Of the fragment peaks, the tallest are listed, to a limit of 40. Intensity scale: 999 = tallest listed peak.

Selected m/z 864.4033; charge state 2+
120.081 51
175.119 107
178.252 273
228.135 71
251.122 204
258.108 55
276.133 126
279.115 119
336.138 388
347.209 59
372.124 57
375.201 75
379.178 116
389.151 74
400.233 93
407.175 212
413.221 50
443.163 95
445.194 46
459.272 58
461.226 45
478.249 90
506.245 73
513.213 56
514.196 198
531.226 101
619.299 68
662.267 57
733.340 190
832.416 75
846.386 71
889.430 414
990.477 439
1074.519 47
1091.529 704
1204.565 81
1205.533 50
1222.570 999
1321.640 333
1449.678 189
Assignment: MFGAVMTTGVNC[+57.0215]GQVR
Reliability: firm, 99%
PTMs: carbamidomethylation on C12
Elemental formula: C71H118N22O22S3
Monoisotopic mass: 1726.7953 Da
Precursor mass error: -1.9 ppm
Bond coverage: 12 of 15
Order taken from the database: M1-F2, G13-V15
Interpreted peaks: 120.08 is F immonium, 175.12 is y1, 228.14 is int QV, 251.12 is a2, 276.13 is int FGA, 279.12 is b2, 336.14 is b3, 375.20 is int FGAV, 379.18 is a4, 407.18 is b4, 459.27 is y4, 478.25 is a5, 506.25 is b5, 619.30 is y5, 733.34 is y6, 832.42 is y7, 889.43 is y8, 990.48 is y9, 1091.53 is y10, 1204.57 is y11-H2O, 1205.53 is y11-NH3, 1222.57 is y11, 1321.64 is y12, 1449.68 is y14

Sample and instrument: Sample: Moorella thermoacetica ATCC 39073. Experimental condition: strain: ATCC 39073. Digestion enzyme: trypsin. The instrument was Orbitrap Fusion Lumos, and the fragmentation method was HCD.